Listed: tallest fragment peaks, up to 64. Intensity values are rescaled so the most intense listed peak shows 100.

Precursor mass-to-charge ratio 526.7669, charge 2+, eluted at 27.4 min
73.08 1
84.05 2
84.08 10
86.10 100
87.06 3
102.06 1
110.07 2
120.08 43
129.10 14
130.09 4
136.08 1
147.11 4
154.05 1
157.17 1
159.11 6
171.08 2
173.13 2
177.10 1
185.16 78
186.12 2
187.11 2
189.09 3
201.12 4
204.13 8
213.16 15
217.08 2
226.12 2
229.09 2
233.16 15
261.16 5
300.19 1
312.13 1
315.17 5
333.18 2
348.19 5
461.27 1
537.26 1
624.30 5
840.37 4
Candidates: {"VLSESGFEGK": "99%"}
Modifications: none; Chemical formula: C46H73N11O17; Precursor error: +0.6 ppm; Protein's organism: Priestia megaterium
Assigned peaks: 147.11 y1 | 204.13 y2 | 333.18 y3 | 537.26 y5 | 624.30 y6 | 840.37 y8 | 213.16 b2 | 300.19 b3 | 129.10 y1-H2O | 130.09 y1-NH3 | 186.12 y2-H2O | 187.11 y2-NH3 | 315.17 y3-H2O | 185.16 a2 | 173.13 int LS-CO | 189.09 int SE-CO | 201.12 int LS | 217.08 int SE | 84.05 immonium E-H2O | 84.08 immonium K-NH3 | 86.10 immonium L/I | 102.06 immonium E | 120.08 immonium F

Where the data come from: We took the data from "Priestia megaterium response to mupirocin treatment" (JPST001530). Source organism: Priestia megaterium NBRC 15308 = ATCC 14581. Sample conditions: strain: NBRC 15308 (ATCC 14581). The digestion used trypsin. What were the spectra measured on? Q Exactive.